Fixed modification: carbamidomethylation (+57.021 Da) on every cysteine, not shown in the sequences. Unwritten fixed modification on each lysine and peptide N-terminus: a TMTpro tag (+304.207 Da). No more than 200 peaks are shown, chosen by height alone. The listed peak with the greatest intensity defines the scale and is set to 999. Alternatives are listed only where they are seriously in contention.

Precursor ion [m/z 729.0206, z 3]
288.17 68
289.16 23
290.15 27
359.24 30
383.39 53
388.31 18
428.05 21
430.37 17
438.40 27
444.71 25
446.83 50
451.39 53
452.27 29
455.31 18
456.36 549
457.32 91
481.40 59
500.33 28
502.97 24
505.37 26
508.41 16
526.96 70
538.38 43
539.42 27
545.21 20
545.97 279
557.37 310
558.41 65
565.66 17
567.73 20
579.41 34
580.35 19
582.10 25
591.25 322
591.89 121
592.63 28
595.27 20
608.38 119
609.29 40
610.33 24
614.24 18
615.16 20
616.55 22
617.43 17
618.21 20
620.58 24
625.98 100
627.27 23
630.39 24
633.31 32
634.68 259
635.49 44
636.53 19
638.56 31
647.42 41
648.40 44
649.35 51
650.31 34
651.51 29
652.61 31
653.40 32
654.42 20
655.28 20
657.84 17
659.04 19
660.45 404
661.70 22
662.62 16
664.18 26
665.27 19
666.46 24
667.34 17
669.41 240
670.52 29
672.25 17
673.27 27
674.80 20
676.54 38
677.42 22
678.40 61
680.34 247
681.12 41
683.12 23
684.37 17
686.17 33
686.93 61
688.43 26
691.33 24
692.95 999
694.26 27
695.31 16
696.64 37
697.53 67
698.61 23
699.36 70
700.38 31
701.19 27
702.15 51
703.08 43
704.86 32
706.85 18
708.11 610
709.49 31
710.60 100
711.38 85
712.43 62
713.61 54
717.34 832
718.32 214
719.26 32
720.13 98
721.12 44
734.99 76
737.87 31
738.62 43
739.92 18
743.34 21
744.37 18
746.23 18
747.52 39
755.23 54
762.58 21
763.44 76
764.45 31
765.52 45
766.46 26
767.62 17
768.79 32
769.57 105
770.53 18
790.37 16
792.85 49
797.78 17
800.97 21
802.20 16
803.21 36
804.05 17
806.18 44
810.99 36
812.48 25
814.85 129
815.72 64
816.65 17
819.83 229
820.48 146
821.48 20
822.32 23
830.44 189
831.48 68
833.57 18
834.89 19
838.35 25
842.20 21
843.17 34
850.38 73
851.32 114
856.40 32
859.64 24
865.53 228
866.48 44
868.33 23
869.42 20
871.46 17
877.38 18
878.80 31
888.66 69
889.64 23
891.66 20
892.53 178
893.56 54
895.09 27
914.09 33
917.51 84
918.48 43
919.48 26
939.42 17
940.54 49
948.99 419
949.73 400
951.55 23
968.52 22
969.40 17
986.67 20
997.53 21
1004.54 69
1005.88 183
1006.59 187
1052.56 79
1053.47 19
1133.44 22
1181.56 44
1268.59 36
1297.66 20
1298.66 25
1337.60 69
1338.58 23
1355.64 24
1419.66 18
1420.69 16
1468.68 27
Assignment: SLEEECESSLCTPALR (confident, 99%)
Modified residues: only the fixed ones; Precursor error: +1.7 ppm; Cleavages seen: 12 of 15; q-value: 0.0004; Protein match: Protein phosphatase 1 regulatory subunit 21 (Ppp1r21, F1LYZ8); Residues: 363-378; Taxon: Rattus norvegicus; Stretches of unproven order: S1-L2, P13-A14
Identified fragments:
ion	m/z
y(6)+	717.34
y(4)+	456.36
b(14)++	949.73
b(7)++	591.25
y(5)+	557.37
b(8)++	634.68
b(9)-H2O++	669.41
b(12)++	865.53
y(6)+ iso1	718.32
y(7)+	830.44
b(15)++	1005.88
b(5)+	892.53
b(11)++	814.85
b(8)-H2O++	625.98
y(4)+ iso1	457.32
y(8)+	917.51
b(6)+	1052.56
b(4)+	763.44
y(9)+	1004.54
y(2)+	288.17
y(7)+ iso1	831.48
y(5)+ iso1	558.41
b(5)+ iso1	893.56
b(7)+	1181.56
y(8)+ iso1	918.48
b(8)+	1268.59
b(4)+ iso1	764.45
b(10)+	1468.68
b(2)+	505.37
b(9)+	1355.64
b(6)+ iso1	1053.47

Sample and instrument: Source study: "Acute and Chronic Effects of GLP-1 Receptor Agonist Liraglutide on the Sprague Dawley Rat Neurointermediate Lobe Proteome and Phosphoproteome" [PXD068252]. The biological source of the sample is Rattus norvegicus. Study of how the GLP-1 receptor agonist liraglutide changes the proteome and phosphoproteome of the rat neurointermediate lobe of the pituitary. Male and female rats received liraglutide or saline vehicle, either once (4 h) or daily for 14 days. Samples were TMT-labelled, pooled and fractionated. Sample details: material: neurointermediate lobe of pituitary; strain: Sprague Dawley; fraction: 10. Protease for the digest: trypsin. Instrument: Orbitrap Fusion Lumos; fragmentation: CID. MS2 resolution: low (0.5 m/z tolerance).